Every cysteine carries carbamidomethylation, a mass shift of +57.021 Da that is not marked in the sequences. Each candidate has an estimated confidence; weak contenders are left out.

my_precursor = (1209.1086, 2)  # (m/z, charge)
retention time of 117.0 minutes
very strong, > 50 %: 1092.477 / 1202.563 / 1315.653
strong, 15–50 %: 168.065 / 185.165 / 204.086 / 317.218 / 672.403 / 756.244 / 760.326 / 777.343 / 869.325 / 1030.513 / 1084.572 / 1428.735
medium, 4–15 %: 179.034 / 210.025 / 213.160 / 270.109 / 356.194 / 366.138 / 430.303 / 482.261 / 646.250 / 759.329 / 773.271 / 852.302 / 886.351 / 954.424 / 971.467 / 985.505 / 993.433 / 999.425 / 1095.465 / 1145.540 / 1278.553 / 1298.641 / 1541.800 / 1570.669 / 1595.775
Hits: {"VIGTEFNDLLIGDNEDNQLIGK": "90%"}
Mods: none | Molecular formula: C105H169N27O38 | Matched intensity: 47% | Cleavages seen: 9 of 21 | From protein: Uncharacterized protein (LOC106570873, A0ABM3CXL7) | Species: Salmo salar | Stretches of unproven order: V1-I2, G3-L9, N14-D16, N17-Q18, I20-K22
Annotation:
185.165  a2
213.160  b2
317.218  y3
356.194  int. NQL
430.303  y4
482.261  b5-H2O
672.403  y6
1030.513  y9
1084.572  b10-H2O
1145.540  y10
1202.563  y11
1315.653  y12
1428.735  y13

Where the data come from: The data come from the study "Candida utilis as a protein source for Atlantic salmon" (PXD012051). Organism: Salmo salar. Recorded for this sample: material: blood plasma. Digestion protease: trypsin. Instrument used: Q Exactive.